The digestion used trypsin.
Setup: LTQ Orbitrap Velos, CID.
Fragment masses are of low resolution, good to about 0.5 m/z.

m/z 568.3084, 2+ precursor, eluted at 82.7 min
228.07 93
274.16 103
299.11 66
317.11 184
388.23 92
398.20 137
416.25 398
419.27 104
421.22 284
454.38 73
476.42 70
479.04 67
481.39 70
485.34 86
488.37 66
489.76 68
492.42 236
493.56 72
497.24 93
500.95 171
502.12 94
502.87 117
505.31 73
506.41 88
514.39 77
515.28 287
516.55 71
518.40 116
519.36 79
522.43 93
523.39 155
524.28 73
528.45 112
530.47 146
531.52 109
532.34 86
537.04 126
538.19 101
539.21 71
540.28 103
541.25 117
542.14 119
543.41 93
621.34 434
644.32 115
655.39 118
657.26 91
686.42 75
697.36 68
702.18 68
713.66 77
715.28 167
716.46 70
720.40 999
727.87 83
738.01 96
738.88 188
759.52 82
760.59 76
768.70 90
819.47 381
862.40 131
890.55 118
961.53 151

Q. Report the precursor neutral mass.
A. By the relation M = (m/z − 1.00728) × 2, M is 1134.602 Da.

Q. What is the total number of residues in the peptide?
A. Residue count: 11.

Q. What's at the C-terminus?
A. R (arginine).

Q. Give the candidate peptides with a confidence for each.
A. SSAAVVEAFVR - very strong, 99%

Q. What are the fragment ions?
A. {"274.16": "y2", "421.22": "y3", "492.42": "y4", "621.34": "y5", "720.40": "y6", "819.47": "y7", "890.55": "y8", "481.39": "y9++", "317.11": "b4", "416.25": "b5", "515.28": "b6", "644.32": "b7", "715.28": "b8", "862.40": "b9", "228.07": "b3-H2O", "299.11": "b4-H2O", "398.20": "b5-H2O", "497.24": "b6-H2O", "697.36": "b8-H2O", "388.23": "a5", "961.53": "y9 or b10", "493.56": "y4 13C", "716.46": "b8 13C"}

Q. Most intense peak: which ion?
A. It is y6 at m/z 720.40: the last 6 residues (VEAFVR), charge 1+.